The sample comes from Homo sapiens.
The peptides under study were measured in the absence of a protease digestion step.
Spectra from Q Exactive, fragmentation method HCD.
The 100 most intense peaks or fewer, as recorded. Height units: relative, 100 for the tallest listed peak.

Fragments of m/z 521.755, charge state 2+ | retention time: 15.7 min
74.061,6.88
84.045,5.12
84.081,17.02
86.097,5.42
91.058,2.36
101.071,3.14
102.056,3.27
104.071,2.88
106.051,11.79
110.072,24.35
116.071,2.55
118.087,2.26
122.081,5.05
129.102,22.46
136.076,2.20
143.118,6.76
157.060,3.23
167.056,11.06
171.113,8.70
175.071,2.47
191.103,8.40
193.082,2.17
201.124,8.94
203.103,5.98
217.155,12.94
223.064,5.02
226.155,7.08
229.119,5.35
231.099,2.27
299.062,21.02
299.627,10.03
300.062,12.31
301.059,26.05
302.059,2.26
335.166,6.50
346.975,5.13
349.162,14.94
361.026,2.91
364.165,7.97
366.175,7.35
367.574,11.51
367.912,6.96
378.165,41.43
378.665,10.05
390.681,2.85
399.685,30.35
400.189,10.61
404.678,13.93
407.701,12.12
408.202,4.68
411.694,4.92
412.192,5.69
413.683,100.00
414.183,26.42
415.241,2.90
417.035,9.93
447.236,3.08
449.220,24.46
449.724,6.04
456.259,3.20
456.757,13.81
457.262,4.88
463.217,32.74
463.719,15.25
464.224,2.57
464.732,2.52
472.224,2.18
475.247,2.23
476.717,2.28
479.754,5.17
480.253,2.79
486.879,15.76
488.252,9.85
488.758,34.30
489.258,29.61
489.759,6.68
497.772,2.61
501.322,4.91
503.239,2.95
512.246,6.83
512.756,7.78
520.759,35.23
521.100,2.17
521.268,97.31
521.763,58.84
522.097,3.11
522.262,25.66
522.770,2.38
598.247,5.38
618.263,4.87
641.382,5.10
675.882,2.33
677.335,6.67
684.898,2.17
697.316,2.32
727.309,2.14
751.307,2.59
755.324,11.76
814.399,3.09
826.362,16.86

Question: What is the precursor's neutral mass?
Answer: Applying (m/z − 1.00728) × 2 yields 1041.495 Da.

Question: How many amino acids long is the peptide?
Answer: The peptide is 9 residues long.

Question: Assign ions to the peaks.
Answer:
| m/z | ion |
|---|---|
| 118.087 | y(1) |
| 217.155 | y(2) |
| 677.335 | y(6) |
| 814.399 | y(7) |
| 407.701 | y(7)++ |
| 472.224 | y(8)++ |
| 229.119 | b(2) |
| 366.175 | b(3) |
| 503.239 | b(4) |
| 618.263 | b(5) |
| 755.324 | b(6) |
| 378.165 | b(6)++ |
| 826.362 | b(7) |
| 413.683 | b(7)++ |
| 463.217 | b(8)++ |
| 404.678 | b(7)-H2O++ |
| 201.124 | a(2) |
| 512.756 | p-H2O++ |
| 84.045 | immonium E-H2O |
| 102.056 | immonium E |
| 110.072 | immonium H |
| 378.665 | b(6)++ iso1 |
| 408.202 | y(7)++ iso1 |
| 414.183 | b(7)++ iso1 |
| 463.719 | b(8)++ iso1 |
| 464.224 | b(8)++ iso2 |

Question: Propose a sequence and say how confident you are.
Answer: VEHHDHAVV
Probability: 0.99

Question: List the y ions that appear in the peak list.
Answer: y1, y2, y6, y7 and y8.

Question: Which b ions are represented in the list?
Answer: b2, b3, b4, b5, b6, b7 and b8.

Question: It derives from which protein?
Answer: Apoptosis-inducing factor 1, mitochondrial (AIFM1, O95831), residues 452 to 460.